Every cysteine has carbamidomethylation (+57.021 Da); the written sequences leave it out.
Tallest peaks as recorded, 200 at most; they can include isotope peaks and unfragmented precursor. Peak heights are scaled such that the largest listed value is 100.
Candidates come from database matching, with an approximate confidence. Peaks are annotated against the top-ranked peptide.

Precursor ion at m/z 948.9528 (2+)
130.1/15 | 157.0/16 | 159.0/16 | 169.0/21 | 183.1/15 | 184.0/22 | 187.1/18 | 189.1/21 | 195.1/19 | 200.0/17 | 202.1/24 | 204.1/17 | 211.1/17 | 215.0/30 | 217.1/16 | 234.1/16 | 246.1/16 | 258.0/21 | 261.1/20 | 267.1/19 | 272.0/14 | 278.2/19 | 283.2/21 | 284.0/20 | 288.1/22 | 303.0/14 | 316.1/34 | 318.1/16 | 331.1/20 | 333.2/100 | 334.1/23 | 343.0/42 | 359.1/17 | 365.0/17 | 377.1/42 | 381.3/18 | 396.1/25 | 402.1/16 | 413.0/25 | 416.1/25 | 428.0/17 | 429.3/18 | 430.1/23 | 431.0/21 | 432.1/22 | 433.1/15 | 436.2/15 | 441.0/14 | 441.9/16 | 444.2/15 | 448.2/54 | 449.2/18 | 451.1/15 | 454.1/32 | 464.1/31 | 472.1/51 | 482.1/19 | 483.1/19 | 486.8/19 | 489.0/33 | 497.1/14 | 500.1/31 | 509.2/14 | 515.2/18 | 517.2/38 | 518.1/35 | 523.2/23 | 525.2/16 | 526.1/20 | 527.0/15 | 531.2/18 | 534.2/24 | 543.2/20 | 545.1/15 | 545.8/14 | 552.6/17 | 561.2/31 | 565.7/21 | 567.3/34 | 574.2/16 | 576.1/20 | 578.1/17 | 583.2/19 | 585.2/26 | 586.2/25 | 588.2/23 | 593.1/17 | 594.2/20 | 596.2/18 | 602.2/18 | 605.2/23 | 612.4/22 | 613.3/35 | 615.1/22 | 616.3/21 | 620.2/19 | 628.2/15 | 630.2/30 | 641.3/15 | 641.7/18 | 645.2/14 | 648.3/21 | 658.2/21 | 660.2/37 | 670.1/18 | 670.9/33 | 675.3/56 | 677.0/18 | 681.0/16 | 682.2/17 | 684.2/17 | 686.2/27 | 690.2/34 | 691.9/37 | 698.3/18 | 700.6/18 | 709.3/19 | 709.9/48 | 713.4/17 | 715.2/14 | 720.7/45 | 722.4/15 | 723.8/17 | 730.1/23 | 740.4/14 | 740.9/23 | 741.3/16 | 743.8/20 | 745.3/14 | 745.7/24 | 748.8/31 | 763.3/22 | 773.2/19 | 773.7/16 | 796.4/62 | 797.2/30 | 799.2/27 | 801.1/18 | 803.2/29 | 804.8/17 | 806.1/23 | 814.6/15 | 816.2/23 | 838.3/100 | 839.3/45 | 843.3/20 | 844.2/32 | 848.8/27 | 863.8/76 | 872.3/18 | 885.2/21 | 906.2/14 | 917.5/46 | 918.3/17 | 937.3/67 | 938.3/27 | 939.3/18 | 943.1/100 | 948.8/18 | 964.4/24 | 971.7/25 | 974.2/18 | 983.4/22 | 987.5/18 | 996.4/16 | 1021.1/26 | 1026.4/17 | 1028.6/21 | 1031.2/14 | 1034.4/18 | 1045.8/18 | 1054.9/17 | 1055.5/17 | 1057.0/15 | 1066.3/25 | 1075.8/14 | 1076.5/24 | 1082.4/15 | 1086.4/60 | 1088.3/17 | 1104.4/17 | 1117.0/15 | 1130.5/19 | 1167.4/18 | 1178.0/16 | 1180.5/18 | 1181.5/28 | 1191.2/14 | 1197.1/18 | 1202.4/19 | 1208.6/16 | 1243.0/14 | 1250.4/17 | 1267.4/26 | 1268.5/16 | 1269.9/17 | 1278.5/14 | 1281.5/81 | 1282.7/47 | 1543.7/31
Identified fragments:
mz,ion
159.0,imm(W)
187.1,a2
215.0,b2
288.1,a3
316.1,b3
333.2,y2
448.2,y3
449.2,y3+i
500.1,b5-NH3
517.2,b5
543.2,y4-H2O
561.2,y4
602.2,a6
613.3,b6-NH3
630.2,b6
675.3,y5
838.3,y6
839.3,y6+i
937.3,y7
938.3,y7+i
1180.5,y9
First choice: VDTSNLSNEVYNLDWK
Confidence: 0.99
PTMs: none | Elemental formula: C83H125N21O30 | Calculated monoisotopic mass: 1895.8901 Da | Share of listed intensity explained: 17% | Bonds covered: 11 of 15 | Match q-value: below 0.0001 | Neutral mass: 1895.891 Da | Stretches of unproven order: V1-D2, S4-N5, N8-E9, W15-K16

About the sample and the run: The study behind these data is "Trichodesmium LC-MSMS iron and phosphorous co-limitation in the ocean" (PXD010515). This sample is of Trichodesmium erythraeum IMS101 origin. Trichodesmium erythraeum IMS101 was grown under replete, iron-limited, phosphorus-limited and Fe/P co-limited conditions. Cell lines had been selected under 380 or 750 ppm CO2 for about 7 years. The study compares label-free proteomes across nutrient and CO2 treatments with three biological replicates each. Sample details: strain: IMS101. Proteins were subjected to digestion with trypsin. Instrument used: Orbitrap Fusion. The fragment scans are low resolution (about ±0.5 m/z).